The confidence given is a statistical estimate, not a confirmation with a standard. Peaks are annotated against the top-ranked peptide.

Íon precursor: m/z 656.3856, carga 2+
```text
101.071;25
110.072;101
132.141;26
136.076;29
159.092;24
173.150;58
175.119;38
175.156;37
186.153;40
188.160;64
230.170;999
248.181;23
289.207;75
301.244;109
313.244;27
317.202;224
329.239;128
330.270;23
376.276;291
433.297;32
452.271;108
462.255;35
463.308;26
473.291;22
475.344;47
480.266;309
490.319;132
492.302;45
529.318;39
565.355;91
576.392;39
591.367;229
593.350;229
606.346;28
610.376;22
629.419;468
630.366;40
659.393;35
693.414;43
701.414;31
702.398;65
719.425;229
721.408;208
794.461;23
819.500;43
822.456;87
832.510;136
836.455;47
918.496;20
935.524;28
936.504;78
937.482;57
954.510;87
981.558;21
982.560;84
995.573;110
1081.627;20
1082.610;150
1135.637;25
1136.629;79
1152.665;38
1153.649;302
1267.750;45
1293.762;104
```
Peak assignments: 376.276 (y1 +K[TMT6plex]), 490.319 (y2 +N), 591.367 (y3 +T), 719.425 (y4 +Q), 832.510 (y5 +I), 995.573 (y6 +Y), 317.202 (b1 +[TMT6plex]-S), 480.266 (b2 +Y), 593.350 (b3 +I), 721.408 (b4 +Q), 822.456 (b5 +T), 936.504 (b6 +N), 473.291 (y2-NH3), 701.414 (y4-H2O), 702.398 (y4-NH3), 462.255 (b2-H2O), 918.496 (b6-H2O), 289.207 (a1), 452.271 (a2), 565.355 (a3), 693.414 (a4), 794.461 (a5), 101.071 (immonium Q), 136.076 (immonium Y), 230.170 (cleaved tag)
Proposed sequence: [TMT6plex]-SYIQTNK[TMT6plex]
P(correct): 0.99
Runners-up: nothing close
Modified residues: a TMT 6/10/11-plex tag on the N-terminus and a TMT 6/10/11-plex tag on K7
Formula: C53[13C]8H100N12[15N]2O17
Theoretical neutral mass: 1310.7600 Da
Error: -2.6 ppm
Explained intensity: 59%
Cleavages seen: 6 of 6
Protein match: Type VII secretion system protein EssB (essB, Q99WU0)
Organism: Staphylococcus aureus
Neutral mass: 1310.757 Da

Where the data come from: The sample was sourced from Staphylococcus aureus. Cells or lysate treated with ticagrelor doses, heated across a temperature range; soluble protein collected, processed by modified SP3, trypsin-digested, TMT-labelled, analysed by shotgun LC-MS/MS on a Q Exactive Orbitrap. Experimental condition: tmt mix: ticagrelor doses and temperatures (2D thermal proteome profiling). Cleaved with trypsin. What were the spectra measured on? Q Exactive.